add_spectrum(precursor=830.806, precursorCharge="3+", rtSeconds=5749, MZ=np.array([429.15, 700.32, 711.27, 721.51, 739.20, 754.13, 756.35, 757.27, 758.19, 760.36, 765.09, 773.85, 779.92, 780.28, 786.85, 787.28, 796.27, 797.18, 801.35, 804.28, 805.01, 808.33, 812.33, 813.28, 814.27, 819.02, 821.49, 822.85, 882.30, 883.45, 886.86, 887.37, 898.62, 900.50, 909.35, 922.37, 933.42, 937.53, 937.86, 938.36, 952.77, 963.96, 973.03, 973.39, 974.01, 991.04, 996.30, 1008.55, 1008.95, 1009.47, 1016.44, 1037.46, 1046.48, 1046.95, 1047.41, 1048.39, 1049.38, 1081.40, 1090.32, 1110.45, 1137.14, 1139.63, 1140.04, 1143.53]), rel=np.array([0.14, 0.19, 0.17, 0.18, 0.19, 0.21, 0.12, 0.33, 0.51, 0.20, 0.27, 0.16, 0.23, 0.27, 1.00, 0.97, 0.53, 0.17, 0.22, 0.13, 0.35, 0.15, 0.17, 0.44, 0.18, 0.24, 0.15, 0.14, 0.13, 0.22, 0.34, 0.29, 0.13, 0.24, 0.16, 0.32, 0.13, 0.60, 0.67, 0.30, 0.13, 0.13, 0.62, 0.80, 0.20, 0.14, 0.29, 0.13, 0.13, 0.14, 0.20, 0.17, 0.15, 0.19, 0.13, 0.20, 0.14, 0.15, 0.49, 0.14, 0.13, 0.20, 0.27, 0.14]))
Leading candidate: VLVSFATTVPLENVHPLQSGLLR
Assignment confidence: secure, 99%
Alternative assignments: n/a
Calculated monoisotopic mass: 2489.4006 Da
Explained intensity: 27%
Observed mass: 2489.396 Da
Order taken from the database: V1-L2, T8-V9, P10-H15, P16-L17, Q18-R23
Ion assignments:
| m/z | ion |
|---|---|
| 883.45 | y8+ |
| 786.85 | y14++ |
| 886.86 | y16++ |
| 937.86 | y17++ |
| 973.03 | y18++ |
| 1046.48 | y19++ |
| 1090.32 | y20++ |
| 1139.63 | y21++ |
| 804.28 | b15++ |
| 909.35 | b17++ |
| 700.32 | b7-H2O+ |
| 801.35 | b8-H2O+ |
| 900.50 | b9-H2O+ or b17-H2O++ |

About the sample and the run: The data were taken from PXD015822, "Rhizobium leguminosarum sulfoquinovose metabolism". The biological material was derived from Rhizobium cf. leguminosarum. Sample details: material: whole cell lysate; treatment: sulfoquinovose. Digest: trypsin. Setup: LTQ Orbitrap Elite, CID. The fragment scans are low resolution (about ±0.5 m/z).